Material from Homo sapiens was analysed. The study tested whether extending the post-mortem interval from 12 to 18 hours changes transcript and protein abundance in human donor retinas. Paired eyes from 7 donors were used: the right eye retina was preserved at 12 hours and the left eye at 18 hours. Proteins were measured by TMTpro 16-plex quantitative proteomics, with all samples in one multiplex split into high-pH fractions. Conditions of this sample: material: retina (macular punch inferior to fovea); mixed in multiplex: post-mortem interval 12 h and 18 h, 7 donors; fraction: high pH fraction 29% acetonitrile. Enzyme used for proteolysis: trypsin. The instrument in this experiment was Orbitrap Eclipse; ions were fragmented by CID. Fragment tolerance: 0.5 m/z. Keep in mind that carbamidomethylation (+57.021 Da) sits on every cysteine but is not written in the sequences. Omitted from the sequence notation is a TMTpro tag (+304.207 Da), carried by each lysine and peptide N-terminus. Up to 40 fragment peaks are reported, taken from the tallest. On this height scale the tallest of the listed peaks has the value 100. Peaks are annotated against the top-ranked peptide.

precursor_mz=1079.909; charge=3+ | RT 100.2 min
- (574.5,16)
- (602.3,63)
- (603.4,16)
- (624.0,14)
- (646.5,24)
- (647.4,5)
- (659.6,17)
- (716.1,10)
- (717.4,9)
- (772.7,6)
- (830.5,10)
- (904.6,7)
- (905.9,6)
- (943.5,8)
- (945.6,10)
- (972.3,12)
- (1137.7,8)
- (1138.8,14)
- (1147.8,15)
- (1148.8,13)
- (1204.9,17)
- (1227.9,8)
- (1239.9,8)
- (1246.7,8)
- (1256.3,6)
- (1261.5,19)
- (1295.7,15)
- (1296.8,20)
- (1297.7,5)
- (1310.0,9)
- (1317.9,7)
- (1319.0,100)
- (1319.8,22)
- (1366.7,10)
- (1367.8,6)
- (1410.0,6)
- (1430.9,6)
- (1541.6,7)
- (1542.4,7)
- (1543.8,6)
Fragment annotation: y6 = 602.3, y7 +D = 717.4, y9 +II = 943.5, y11 +GH = 1137.7, y13 +GT = 1295.7, y14 +A = 1366.7, y18 2+ = 904.6, y26 2+ = 1296.8, y28 2+ +LL = 1410.0, b3 +DLL = 646.5, b6 +PSD = 945.6, b8 2+ +MA = 574.5, b9 +V = 1246.7, b9 2+ = 624.0, b10 +A = 1317.9, b10 2+ = 659.6, b11 +L = 1430.9, b12 +L = 1543.8, b12 2+ = 772.7, b16 2+ = 972.3, b22 2+ = 1261.5, b23 2+ +D = 1319.0, y8 or b5 = 830.5, b21 2+ or y24 2+ = 1204.9, y6 isotope = 603.4, b3 isotope = 647.4, y14 isotope = 1367.8
Top candidate: DLLPSDMAVALLEAQAGTGHIIDPATSAR
Est. probability: 99%
Modifications: only the fixed ones
Formula: C134[13C]7H234N36[15N]2O46S
Monoisotopic mass: 3236.7036 Da
Share of listed intensity explained: 77%
Cleavages seen: 14 of 28
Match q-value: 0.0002
Organism: Homo sapiens